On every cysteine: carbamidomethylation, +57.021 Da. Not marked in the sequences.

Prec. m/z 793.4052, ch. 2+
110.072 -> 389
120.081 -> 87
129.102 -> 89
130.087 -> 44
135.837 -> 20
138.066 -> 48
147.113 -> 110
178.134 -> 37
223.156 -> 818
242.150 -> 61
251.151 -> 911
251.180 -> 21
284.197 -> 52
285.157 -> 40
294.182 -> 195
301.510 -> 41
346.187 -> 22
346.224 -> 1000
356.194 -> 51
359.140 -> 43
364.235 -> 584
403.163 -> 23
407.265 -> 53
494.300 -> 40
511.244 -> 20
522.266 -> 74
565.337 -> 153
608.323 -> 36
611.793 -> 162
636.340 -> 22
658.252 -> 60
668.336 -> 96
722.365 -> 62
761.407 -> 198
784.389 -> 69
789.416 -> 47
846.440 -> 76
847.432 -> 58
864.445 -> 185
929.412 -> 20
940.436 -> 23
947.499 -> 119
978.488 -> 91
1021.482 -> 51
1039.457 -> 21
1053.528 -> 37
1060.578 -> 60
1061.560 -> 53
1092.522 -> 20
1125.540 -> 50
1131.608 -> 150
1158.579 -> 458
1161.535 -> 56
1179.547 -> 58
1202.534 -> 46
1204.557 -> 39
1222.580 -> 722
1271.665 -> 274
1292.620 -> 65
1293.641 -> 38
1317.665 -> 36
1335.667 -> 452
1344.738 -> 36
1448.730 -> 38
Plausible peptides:
  HILPM(ox)NPSDASLFK [near certain]
Molecular formula: C71H112N18O21S | Intensity explained: 86% | Cleavages seen: 10 of 13 | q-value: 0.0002 | Protein: Plastin-1 (PLS1, P19179) | Neutral mass: 1584.796 Da
Explained peaks: {"110.072": "imm H", "120.081": "imm F", "129.102": "y1-H2O", "130.087": "y1-NH3", "147.113": "y1", "223.156": "a2", "251.151": "b2", "294.182": "y2", "346.224": "b3-H2O", "359.140": "int PM(ox)N", "364.235": "b3", "407.265": "y3", "494.300": "y4", "511.244": "b9 2+", "565.337": "y5", "608.323": "b5", "611.793": "y11 2+", "636.340": "y12-CH4SO 2+", "658.252": "int PM(ox)NPSD", "668.336": "y12 2+", "722.365": "b6", "761.407": "p-CH4SO 2+", "846.440": "y8-H2O", "847.432": "y8-NH3", "864.445": "y8", "978.488": "y9", "1021.482": "b9", "1092.522": "b10", "1125.540": "y10", "1158.579": "y11-CH4SO", "1161.535": "b11-H2O", "1179.547": "b11", "1204.557": "y11-H2O", "1222.580": "y11", "1271.665": "y12-CH4SO", "1292.620": "b12", "1317.665": "y12-H2O", "1335.667": "y12"}

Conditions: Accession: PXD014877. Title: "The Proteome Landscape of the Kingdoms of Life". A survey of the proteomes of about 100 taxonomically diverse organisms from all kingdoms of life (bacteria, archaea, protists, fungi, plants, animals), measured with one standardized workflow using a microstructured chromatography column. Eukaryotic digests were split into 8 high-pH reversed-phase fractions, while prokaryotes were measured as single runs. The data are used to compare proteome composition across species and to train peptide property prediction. Proteins were subjected to digestion with trypsin. Mass spectrometer: Q Exactive. Fragmentation method: HCD.